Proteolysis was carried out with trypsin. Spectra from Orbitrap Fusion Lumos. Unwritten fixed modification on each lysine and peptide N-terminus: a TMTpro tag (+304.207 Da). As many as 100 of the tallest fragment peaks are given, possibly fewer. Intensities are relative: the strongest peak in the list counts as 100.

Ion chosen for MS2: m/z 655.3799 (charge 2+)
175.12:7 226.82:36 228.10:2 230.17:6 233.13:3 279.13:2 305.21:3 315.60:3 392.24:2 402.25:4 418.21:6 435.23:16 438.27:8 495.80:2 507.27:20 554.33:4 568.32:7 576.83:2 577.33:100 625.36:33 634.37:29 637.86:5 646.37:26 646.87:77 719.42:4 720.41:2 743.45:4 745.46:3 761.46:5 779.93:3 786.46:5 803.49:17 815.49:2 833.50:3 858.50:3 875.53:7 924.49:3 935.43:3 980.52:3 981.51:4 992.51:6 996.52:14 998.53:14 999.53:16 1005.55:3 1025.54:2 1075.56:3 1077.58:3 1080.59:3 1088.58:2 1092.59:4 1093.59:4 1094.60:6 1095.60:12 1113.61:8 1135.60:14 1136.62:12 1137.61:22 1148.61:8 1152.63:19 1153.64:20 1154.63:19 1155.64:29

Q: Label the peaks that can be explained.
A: 175.12 -> y1 +R, 435.23 -> y3 +PY, 803.49 -> y6 +VLR, 402.25 -> y6++, 392.24 -> b1 +S, 507.27 -> b2 +D, 719.42 -> b4 +VL, 875.53 -> b5 +R, 438.27 -> b5++, 568.32 -> b7++ +PY, 418.21 -> y3-NH3, 786.46 -> y6-NH3, 858.50 -> b5-NH3, 646.37 -> precursor-H2O++, 646.87 -> precursor-NH3++, 305.21 -> tag ion

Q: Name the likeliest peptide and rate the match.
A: SDVLRPYR (confidence 90%)

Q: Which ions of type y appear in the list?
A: y1, y3 and y6.

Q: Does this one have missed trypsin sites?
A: No missed sites.

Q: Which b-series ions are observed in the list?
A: b1, b2, b4, b5 and b7.

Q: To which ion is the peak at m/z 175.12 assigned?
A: m/z 175.12 is labelled y1, which refers to the last residue (R), charge 1+.